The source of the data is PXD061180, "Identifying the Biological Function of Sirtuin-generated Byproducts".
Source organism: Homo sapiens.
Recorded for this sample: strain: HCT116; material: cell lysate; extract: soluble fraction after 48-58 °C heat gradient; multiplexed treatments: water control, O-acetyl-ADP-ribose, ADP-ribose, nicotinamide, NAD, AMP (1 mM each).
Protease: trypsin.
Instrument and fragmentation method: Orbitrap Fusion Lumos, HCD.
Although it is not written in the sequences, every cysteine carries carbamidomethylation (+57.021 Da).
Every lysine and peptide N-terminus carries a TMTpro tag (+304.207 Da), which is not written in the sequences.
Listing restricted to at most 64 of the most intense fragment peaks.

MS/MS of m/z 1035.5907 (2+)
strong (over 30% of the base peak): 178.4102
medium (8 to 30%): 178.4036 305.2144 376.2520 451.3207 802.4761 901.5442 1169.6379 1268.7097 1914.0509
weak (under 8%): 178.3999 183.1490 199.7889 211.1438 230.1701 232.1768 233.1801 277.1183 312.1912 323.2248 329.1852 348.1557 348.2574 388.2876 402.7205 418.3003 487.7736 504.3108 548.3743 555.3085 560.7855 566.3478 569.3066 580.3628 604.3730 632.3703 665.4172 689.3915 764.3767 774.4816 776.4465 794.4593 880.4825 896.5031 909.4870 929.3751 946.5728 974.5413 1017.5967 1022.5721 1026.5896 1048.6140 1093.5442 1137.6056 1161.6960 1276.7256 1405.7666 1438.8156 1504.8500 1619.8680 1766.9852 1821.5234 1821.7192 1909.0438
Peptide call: AQQGIVFLDEVDK
Match probability: 0.99
PTMs: only the fixed ones
Formula: C81[13C]14H154N18[15N]4O28
Monoisotopic mass: 2069.1654 Da
Error: +0.7 ppm
Intensity explained: 45%
Bond coverage: 12 of 12
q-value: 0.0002
Protein: ATP-dependent clpX-like chaperone, mitochondrial (CLPX, O76031)
Species: Homo sapiens
Precursor neutral mass: 2069.167 Da
Order not shown by the fragments: none
Fragment matches: 451.3207 = y1; 802.4761 = b5; 901.5442 = b6; 1169.6379 = y7; 376.2520 = b1; 1268.7097 = y8; 305.2144 = tag ion; 566.3478 = y2; 1276.7256 = b9; 794.4593 = y4; 909.4870 = y5; 504.3108 = b2; 689.3915 = b4; 1438.8156 = y10; 632.3703 = b3; 1048.6140 = b7; 1022.5721 = y6; 1619.8680 = b12; 665.4172 = y3; 1026.5896 = p-H2O^2; 774.4816 = a5; 1161.6960 = b8; 1405.7666 = b10; 776.4465 = y4-H2O; 1504.8500 = b11; 348.2574 = a1; 604.3730 = a3